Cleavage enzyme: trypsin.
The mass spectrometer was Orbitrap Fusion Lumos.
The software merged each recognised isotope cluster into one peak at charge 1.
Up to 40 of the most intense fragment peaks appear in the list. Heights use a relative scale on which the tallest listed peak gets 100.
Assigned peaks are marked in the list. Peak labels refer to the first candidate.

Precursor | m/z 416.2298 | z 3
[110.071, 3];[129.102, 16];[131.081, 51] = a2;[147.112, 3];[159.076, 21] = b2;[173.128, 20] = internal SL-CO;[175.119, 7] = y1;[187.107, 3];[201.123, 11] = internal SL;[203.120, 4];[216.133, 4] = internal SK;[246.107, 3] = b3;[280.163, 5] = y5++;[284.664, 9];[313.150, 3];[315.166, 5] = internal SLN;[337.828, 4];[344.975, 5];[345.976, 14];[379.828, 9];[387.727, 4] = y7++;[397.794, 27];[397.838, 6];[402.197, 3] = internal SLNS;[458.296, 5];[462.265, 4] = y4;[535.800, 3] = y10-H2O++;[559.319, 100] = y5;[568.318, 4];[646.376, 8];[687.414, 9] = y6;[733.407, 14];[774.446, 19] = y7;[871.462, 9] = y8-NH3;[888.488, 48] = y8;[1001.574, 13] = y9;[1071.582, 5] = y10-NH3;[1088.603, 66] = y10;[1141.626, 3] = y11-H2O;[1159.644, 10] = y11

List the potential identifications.
SASLNSKPSSLR
Assignment confidence: firm
Runners-up: none

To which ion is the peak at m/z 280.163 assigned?
The peak at m/z 280.163 is y5++: the last 5 residues (PSSLR), charge 2+.